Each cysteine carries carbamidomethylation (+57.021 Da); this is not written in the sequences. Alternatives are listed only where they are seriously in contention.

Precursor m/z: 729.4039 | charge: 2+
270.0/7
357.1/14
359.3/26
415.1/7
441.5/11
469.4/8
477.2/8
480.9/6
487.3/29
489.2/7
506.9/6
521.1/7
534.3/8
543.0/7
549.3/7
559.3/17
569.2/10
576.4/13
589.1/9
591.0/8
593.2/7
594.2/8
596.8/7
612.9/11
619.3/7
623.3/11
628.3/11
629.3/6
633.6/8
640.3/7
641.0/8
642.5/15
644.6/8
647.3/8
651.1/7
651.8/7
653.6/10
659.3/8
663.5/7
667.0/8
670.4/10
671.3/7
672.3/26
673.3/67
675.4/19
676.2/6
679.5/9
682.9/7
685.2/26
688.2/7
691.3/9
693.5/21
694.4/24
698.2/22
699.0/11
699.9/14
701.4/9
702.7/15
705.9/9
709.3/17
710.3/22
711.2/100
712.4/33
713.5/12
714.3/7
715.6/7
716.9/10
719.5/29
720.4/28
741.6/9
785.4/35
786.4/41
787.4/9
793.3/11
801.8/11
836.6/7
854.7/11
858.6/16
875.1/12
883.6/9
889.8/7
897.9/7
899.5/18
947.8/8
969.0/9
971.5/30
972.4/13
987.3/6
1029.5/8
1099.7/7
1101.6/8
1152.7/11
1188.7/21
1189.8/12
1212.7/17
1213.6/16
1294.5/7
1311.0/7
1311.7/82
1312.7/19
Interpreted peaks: b3 270.0; b4 357.1; y3 359.3; y4-H2O 469.4; y4 487.3; b6 559.3; y11++ 644.6; b7 672.3; y5 673.3; b8 785.4; y6 786.4; y6 isotope 787.4; y7 899.5; b9 971.5; b9 isotope 972.4; b10 1099.7; y9 1101.6; y10 1188.7; y10 isotope 1189.8; b11 1212.7; b11 isotope 1213.6; b12 1311.7; b12 isotope 1312.7
Candidate: [Acetyl]-AGVSSDLLWQLVK (prob. 99%)
Molecular formula: C67H108N16O20
Precursor error: +0.5 ppm
Bonds covered: 10 of 12
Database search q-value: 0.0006
Species: Ceratopteris richardii
Precursor neutral mass: 1456.793 Da

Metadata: Sampled organism(s): Ceratopteris richardii. Sample details: run type: fraction series; material: frond extract; extract: native extract, size exclusion chromatography. The protease used was trypsin. Analysis was carried out on Orbitrap Fusion. Fragment m/z values are accurate only to about 0.5.